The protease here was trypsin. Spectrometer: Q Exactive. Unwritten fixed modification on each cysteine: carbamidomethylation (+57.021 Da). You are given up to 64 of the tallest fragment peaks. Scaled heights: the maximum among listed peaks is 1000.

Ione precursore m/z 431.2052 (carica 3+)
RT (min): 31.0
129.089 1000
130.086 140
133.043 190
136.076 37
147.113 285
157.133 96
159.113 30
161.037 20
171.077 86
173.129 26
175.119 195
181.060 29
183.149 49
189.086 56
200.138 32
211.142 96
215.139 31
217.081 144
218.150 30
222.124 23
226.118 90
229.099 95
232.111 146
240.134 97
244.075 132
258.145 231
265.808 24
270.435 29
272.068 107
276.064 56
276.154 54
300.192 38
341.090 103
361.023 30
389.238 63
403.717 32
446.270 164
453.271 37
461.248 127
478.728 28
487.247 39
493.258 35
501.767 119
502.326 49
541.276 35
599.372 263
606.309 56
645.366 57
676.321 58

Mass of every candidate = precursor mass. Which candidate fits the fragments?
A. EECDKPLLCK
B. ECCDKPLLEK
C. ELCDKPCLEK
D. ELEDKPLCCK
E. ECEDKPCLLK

Option B, ECCDKPLLEK. Matched b and y ions by option: 1 for A, 7 for B, 3 for C, 1 for D and 2 for E.

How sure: 99%
Assignments: y1 147.113 | y2 276.154 | y3 389.238 | y4 502.326 | y5 599.372 | y5^2 300.192 | y8^2 501.767 | y1-17 130.086 | y2-18 258.145 | y8-17^2 493.258 | b2-18 272.068 | PLLE internal 453.271 | immonium C(cam) 133.043